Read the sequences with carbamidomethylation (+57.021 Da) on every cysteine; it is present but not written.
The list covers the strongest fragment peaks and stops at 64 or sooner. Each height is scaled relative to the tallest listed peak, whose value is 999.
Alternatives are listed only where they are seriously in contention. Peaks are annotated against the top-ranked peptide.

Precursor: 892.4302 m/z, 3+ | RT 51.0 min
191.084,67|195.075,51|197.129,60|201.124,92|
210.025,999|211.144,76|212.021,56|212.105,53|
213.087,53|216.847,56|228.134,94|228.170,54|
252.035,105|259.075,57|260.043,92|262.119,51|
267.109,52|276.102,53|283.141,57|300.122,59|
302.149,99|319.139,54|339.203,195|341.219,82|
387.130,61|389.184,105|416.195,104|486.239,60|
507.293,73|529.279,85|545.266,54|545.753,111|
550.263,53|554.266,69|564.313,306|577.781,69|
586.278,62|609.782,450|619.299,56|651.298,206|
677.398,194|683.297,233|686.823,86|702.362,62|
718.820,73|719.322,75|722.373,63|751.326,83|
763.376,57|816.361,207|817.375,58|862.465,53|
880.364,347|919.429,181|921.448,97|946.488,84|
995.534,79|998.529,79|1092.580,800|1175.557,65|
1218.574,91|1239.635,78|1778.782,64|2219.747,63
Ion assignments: y4 507.293; y5 564.313; y6 677.398; y6++ 339.203; y9 995.534; y10 1092.580; y11 1239.635; b2 201.124; b6 751.326; b7 880.364; b9++ 545.753; b10 1218.574; b10++ 609.782; b11++ 683.297; b12++ 718.820; y2-H2O 228.170; b5-CH4SO 550.263; b7-CH4SO 816.361; internal-PL 211.144; internal-NI 228.134; internal-FN 262.119; internal-HE 267.109; internal-QM(+15.99) 276.102; internal-FPG 302.149; internal-GFN 319.139; internal-LQM(+15.99) 389.184; internal-PGFN 416.195; internal-PLQM(+15.99) 486.239; internal-PGFNI 529.279; b12++ 13C 719.322
Proposed peptide: SIEM(+15.99)HHEPLQM(+15.99)AFPGFNIGFNVK, very likely
Modifications: oxidation on M4 and oxidation on M11
Chemical formula: C121H179N31O34S2
Calculated monoisotopic mass: 2674.2672 Da
Matched intensity: 56%
Bonds covered: 12 of 22
Order taken from the database: S1-I2, E3-H6, P8-L9, G15-N17, F20-K23

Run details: Source species: Xenopus laevis. The study isolates L-bodies, RNA-protein condensates involved in RNA localization in Xenopus oocytes, and characterizes their proteome. Cross-linked stage II oocyte lysate was separated by size-exclusion chromatography, and void-volume fraction pools were immunoprecipitated with antibodies against an hnRNP protein or Staufen, or with control IgG, for LC-MS/MS. Conditions of this sample: material: oocyte lysate, cross-linked, size-exclusion void-volume fractions; time: stage II oocyte. For digestion, trypsin was used. The peptides were measured on Q Exactive.